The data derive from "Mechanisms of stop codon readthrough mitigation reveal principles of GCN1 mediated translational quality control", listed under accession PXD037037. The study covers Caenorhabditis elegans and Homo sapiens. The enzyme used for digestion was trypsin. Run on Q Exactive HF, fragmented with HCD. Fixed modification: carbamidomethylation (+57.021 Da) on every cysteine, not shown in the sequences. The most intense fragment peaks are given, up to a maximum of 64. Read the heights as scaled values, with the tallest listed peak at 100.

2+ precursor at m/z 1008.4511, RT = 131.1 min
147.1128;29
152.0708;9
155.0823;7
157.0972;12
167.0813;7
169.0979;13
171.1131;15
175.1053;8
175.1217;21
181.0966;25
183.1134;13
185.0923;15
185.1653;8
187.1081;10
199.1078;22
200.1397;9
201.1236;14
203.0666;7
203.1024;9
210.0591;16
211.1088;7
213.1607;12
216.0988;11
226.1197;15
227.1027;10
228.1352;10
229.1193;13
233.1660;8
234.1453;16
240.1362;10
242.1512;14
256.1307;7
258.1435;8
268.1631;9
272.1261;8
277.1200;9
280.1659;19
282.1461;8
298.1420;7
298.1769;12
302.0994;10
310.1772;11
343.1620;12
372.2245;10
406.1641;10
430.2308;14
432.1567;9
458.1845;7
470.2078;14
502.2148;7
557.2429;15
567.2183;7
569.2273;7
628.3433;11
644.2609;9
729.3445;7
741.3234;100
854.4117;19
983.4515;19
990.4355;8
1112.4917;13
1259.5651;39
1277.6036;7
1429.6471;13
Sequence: AGVDDEGIFEELPSSCYK (prob. 99%)
PTMs: only the fixed ones; Chemical formula: C87H130N20O33S; Calculated monoisotopic mass: 2014.8830 Da; Precursor error: +2.3 ppm; Explained intensity: 44%; Cleavages seen: 13 of 17; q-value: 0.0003; From protein: Conserved domain protein (C18E9.5, Q18091); Order not shown by the fragments: A1-V3, E6-G7, P13-S14
Peak identities: 147.1128 -> y1, 310.1772 -> y2, 470.2078 -> y3, 557.2429 -> y4, 741.3234 -> y6, 854.4117 -> y7, 983.4515 -> y8, 1112.4917 -> y9, 1259.5651 -> y10, 228.1352 -> b3, 343.1620 -> b4, 458.1845 -> b5, 644.2609 -> b7, 569.2273 -> b6-H2O, 200.1397 -> a3, 272.1261 -> internal-GVD, 280.1659 -> internal-LPS-H2O, 298.1769 -> internal-LPS, 302.0994 -> internal-DEG, 406.1641 -> internal-FEE, 432.1567 -> internal-PSSC